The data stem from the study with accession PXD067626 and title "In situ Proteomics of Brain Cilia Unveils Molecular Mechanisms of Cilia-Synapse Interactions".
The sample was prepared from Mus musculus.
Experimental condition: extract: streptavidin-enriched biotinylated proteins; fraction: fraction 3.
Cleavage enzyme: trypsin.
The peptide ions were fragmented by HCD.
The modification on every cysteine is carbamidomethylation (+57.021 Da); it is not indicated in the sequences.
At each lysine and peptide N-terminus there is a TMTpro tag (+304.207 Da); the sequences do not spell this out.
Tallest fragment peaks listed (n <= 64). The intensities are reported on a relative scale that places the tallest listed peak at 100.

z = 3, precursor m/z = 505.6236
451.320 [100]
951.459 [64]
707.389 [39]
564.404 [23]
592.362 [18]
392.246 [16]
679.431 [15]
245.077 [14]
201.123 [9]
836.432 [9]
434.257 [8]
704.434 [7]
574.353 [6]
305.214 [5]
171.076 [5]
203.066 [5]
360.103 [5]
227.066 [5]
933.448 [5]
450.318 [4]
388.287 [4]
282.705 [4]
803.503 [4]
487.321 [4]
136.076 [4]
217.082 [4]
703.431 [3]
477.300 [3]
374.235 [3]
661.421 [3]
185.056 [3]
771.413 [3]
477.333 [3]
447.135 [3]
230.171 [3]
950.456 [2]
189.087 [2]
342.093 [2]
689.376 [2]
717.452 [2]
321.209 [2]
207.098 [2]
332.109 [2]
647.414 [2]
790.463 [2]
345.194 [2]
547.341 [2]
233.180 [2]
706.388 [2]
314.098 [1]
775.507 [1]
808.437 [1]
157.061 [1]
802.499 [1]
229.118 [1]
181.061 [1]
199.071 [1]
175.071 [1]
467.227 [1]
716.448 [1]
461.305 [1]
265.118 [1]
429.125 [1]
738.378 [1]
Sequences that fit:
  SLSDEDLK (almost certain, 99%)
Formula: C53[13C]14H113N11[15N]4O23 | Calculated mass: 1513.8485 Da | Matched intensity: 82% | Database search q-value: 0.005 | Protein: PH and SEC7 domain-containing protein 3 (Psd3, Q2PFD7) | Order taken from the database: L2-S3
Peak annotations: 175.071 = SD-CO internal; 185.056 = SD-H2O internal; 201.123 = LS internal; 203.066 = SD internal; 217.082 = DE-CO internal; 227.066 = DE-H2O internal; 229.118 = DL internal; 245.077 = DE internal; 282.705 = y2++; 305.214 = cleaved tag; 314.098 = SDE-H2O internal; 332.109 = SDE internal; 342.093 = DED-H2O internal; 360.103 = DED internal; 392.246 = b1; 447.135 = SDED internal; 451.320 = y1; 477.333 = a2; 487.321 = b2-H2O; 564.404 = y2; 574.353 = b3-H2O; 592.362 = b3; 661.421 = y3-H2O; 679.431 = y3; 689.376 = b4-H2O; 707.389 = b4; 790.463 = y4-H2O; 808.437 = a5; 836.432 = b5; 933.448 = b6-H2O; 951.459 = b6